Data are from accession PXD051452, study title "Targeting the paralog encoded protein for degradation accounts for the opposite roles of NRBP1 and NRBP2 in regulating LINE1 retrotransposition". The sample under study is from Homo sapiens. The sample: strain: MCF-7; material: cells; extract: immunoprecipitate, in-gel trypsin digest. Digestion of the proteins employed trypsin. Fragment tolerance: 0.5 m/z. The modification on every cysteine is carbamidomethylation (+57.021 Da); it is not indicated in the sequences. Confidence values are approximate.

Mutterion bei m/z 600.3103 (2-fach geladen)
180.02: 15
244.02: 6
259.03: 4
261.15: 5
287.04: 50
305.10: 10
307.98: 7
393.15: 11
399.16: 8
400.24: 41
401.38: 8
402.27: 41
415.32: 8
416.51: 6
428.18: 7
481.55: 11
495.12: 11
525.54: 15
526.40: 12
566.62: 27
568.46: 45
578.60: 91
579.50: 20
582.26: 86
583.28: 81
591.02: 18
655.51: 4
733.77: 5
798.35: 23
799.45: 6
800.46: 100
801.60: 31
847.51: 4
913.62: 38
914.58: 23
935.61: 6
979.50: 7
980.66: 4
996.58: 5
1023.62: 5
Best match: [Delta:H(2)C(2)]-IM[Oxidation]LPWDPTGK
ID confidence: very likely, 85%
Also possible: none
Calculated mass: 1198.6056 Da; Bonds covered: 5 of 9; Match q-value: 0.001
Explained peaks:
ion	m/z
b2	287.04
y3	305.10
b3	400.24
b3 isotope	401.38
y4	402.27
b6	798.35
b6 isotope	799.45
y7	800.46
y7 isotope	801.60
y8	913.62
y8 isotope	914.58
b8-NH3	979.50
b8-NH3 isotope	980.66
b8	996.58